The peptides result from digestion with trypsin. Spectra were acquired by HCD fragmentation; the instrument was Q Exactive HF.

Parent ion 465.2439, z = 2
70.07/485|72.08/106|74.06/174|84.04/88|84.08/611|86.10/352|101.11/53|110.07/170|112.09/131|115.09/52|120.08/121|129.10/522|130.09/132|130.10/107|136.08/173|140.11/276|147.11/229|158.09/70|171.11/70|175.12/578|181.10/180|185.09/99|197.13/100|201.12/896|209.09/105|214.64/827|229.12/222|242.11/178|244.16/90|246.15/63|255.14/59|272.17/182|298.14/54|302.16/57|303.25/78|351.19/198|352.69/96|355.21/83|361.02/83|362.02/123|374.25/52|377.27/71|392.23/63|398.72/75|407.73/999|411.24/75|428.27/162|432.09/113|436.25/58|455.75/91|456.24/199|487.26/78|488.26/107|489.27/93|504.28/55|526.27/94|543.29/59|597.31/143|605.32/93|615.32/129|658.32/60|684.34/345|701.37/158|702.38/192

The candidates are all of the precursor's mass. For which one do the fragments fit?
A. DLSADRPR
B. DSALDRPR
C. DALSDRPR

A.

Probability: 99%
Peak identities: [(70.07, "Imm-P"), (86.10, "Imm-L/I"), (112.09, "Imm-R-NH3"), (158.09, "y1-NH3"), (175.12, "y1"), (201.12, "a2"), (229.12, "b2"), (255.14, "y2-NH3"), (272.17, "y2"), (298.14, "b3-H2O"), (351.19, "y6^2"), (398.72, "y7-H2O^2"), (407.73, "y7^2"), (411.24, "y3-NH3"), (428.27, "y3"), (456.24, "precursor-H2O^2"), (526.27, "y4-NH3"), (543.29, "y4"), (597.31, "y5-NH3"), (658.32, "b6"), (684.34, "y6-NH3"), (701.37, "y6")]